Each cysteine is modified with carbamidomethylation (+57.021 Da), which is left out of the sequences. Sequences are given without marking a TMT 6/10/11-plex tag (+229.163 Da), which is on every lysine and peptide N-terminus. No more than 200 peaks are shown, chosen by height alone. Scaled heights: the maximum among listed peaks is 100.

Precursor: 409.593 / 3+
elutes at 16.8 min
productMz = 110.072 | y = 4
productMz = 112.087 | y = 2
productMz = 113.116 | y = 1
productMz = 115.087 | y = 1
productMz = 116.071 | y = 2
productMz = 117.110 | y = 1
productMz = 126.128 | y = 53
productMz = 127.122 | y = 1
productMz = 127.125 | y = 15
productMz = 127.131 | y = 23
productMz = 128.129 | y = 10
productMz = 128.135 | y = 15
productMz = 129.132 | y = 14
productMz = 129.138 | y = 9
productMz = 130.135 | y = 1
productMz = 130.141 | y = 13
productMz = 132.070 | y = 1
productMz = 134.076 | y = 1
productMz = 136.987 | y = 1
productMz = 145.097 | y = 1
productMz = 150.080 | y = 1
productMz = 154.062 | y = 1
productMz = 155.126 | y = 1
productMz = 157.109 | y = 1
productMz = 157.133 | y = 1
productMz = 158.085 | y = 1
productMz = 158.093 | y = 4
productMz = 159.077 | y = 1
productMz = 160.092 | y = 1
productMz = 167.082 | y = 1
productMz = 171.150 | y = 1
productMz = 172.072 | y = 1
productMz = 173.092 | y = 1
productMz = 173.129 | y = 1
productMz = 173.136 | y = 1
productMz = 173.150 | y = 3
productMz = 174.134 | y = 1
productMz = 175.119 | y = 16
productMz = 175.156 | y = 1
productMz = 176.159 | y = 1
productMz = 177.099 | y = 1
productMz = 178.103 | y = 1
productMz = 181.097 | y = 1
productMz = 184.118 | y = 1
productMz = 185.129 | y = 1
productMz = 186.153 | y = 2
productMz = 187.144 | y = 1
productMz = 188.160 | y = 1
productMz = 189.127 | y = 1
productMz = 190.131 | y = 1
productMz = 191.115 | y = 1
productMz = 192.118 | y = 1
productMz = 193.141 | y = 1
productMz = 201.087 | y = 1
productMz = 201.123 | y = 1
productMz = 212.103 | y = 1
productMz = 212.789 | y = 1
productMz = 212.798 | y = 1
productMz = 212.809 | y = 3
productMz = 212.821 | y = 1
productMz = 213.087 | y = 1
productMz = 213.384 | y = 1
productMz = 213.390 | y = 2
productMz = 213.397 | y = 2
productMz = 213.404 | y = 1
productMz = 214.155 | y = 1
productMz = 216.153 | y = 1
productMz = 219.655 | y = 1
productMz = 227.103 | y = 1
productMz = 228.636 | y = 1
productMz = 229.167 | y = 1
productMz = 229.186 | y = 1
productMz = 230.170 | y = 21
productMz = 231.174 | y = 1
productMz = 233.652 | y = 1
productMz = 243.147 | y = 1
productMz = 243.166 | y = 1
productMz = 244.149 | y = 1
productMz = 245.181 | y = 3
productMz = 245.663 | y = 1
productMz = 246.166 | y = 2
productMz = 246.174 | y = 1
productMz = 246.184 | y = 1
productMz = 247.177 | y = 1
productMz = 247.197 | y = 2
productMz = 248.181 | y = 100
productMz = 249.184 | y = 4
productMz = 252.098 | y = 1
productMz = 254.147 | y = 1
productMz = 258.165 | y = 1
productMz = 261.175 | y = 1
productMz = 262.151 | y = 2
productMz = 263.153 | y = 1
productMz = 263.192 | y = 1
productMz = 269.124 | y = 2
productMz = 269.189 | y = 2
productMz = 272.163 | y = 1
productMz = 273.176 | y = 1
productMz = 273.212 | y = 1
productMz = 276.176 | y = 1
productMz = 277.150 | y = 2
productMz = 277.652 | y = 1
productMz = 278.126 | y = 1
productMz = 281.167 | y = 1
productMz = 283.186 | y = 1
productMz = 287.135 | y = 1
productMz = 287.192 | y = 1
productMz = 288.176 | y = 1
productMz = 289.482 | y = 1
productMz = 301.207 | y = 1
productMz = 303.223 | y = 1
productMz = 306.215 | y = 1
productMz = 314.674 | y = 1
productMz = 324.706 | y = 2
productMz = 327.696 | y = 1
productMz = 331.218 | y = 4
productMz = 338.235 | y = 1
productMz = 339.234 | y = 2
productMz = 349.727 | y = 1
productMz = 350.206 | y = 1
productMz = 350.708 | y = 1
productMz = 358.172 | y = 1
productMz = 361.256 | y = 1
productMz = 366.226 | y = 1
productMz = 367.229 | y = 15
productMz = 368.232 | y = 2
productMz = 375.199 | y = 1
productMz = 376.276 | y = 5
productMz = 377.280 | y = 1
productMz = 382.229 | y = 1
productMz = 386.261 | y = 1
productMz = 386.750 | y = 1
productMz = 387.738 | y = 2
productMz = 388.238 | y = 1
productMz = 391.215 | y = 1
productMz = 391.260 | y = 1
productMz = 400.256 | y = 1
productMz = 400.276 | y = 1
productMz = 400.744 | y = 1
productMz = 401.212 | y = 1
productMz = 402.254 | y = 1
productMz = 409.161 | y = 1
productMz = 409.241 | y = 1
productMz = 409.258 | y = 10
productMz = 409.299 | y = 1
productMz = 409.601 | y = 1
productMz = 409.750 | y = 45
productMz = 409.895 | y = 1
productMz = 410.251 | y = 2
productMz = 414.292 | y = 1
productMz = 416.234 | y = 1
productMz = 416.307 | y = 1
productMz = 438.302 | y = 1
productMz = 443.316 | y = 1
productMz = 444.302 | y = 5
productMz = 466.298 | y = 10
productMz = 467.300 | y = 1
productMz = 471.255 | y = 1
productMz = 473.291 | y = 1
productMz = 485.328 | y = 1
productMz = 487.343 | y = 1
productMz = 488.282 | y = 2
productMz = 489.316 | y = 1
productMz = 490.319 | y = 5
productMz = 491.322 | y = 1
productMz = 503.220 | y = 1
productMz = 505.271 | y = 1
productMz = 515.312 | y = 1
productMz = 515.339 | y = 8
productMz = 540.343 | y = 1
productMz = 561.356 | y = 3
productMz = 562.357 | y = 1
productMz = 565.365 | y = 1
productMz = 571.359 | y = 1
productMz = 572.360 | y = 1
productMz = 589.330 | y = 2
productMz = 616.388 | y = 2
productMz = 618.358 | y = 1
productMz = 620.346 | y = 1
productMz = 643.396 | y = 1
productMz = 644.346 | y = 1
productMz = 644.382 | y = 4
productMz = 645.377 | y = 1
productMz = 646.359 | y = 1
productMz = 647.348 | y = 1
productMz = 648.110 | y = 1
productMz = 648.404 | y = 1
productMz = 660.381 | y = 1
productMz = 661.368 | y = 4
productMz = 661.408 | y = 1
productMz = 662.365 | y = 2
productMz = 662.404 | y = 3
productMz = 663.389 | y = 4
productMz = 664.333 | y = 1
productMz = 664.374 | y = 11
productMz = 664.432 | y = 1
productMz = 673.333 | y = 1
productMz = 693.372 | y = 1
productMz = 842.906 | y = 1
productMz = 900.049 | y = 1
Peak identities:
110.072 → imm. H
126.128 → reporter ion
127.122 → reporter ion
127.125 → reporter ion
127.131 → reporter ion
128.129 → reporter ion
128.135 → reporter ion
129.132 → reporter ion
129.138 → reporter ion
130.135 → reporter ion
130.141 → reporter ion
184.118 → b1 2+
230.170 → whole tag
231.174 → whole tag isotope
233.652 → b2 2+
245.663 → y2 2+
269.124 → internal-TAN-H2O
272.163 → internal-VTA
283.186 → b3 2+
287.135 → internal-TAN
324.706 → b4-H2O 2+
339.234 → a1
367.229 → b1
368.232 → b1 isotope
376.276 → y1
377.280 → y1 isotope
438.302 → a2
466.298 → b2
467.300 → b2 isotope
473.291 → y2-NH3
490.319 → y2
491.322 → y2 isotope
561.356 → y3
562.357 → y3 isotope
565.365 → b3
645.377 → y4-NH3
648.404 → b4-H2O
662.404 → y4
Top candidate: HVVTANK (0.99)
PTMs: only the fixed ones | Molecular formula: C49[13C]8H97N13[15N]2O14 | Explained intensity: 42% | Backbone bonds with an ion: 6 of 6 | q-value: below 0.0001 | Observed mass: 1225.757 Da | Order not fixed by the main ion series: none

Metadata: Biological source: Synechococcus elongatus PCC 7942 = FACHB-805. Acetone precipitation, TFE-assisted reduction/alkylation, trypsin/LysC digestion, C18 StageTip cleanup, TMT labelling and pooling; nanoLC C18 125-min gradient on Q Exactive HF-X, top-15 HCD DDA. Sample details: strain: PCC 7942; method: TMT labelling, nanoLC-MS/MS Q Exactive HF-X, HCD DDA; mixed conditions: uninduced, 2 h induced, 4 h induced degron system (3 replicates each). Protein digestion was performed with trypsin.